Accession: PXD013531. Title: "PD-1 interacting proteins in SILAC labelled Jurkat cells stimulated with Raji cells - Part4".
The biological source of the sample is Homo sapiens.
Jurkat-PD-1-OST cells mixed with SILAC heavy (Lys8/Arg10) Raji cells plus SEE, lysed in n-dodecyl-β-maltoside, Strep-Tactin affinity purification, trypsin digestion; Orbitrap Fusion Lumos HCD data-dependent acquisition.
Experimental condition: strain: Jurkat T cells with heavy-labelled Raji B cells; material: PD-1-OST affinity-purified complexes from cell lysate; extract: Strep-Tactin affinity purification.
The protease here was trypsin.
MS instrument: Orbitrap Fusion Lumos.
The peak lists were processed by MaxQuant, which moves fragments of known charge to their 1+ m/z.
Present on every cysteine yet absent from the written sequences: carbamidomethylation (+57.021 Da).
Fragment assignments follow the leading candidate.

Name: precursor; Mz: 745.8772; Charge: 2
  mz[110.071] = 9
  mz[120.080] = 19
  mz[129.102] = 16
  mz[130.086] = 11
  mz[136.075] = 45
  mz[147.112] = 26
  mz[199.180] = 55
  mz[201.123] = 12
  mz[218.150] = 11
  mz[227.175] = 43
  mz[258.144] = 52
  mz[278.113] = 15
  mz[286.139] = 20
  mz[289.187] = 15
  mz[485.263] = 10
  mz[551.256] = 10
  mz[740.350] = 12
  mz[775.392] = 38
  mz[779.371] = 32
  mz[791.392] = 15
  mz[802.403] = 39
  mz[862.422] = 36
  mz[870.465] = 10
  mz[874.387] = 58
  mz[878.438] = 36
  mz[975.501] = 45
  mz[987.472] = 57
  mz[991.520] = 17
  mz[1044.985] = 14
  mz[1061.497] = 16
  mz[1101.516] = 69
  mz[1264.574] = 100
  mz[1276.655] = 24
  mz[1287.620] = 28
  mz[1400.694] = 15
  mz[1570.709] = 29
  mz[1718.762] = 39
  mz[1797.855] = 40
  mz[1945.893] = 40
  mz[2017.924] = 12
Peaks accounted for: 485.26 [y4+] | 874.39 [y7+ +EME] | 987.47 [y8+ +L] | 1101.52 [y9+ +N] | 551.26 [y9++] | 1264.57 [y10+ +Y] | 227.18 [b2+ +LL] | 199.18 [a2+] | 136.08 [imm(Y)]
Peptide candidates:
1. LLYNLEMEQMAK(+8) | 85%
Modified residues: a heavy SILAC label on K12
Molecular formula: C59[13C]6H107N13[15N]2O20S2
Theoretical neutral mass: 1489.7400 Da
Precursor error: -0.1 ppm
Intensity explained: 38%
Residues whose order the peaks leave open: E6-E8, Q9-K12